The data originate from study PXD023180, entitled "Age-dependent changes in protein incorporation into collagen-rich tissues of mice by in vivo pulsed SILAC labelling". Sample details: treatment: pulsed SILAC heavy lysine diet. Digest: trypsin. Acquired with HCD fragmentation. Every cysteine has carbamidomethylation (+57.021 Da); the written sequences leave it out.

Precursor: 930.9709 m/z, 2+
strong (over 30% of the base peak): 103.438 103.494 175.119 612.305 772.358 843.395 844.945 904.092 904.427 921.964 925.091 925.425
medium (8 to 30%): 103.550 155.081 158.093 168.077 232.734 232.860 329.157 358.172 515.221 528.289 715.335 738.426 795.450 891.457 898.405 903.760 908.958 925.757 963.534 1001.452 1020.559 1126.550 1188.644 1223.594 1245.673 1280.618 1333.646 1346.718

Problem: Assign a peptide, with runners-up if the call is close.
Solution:
- GDRGETGPAGPAGPIGPAGAR: 0.99

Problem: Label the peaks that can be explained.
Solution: 844.945 is y19²⁺; 175.119 is y1; 921.964 is prec-H2O²⁺; 515.221 is b5; 963.534 is y11; 1020.559 is y12; 1346.718 is y16; 528.289 is y6; 1333.646 is b15; 329.157 is b3; 1188.644 is y14; 795.450 is y9; 1245.673 is y15; 898.405 is b10; 158.093 is y1-NH3; 738.426 is y8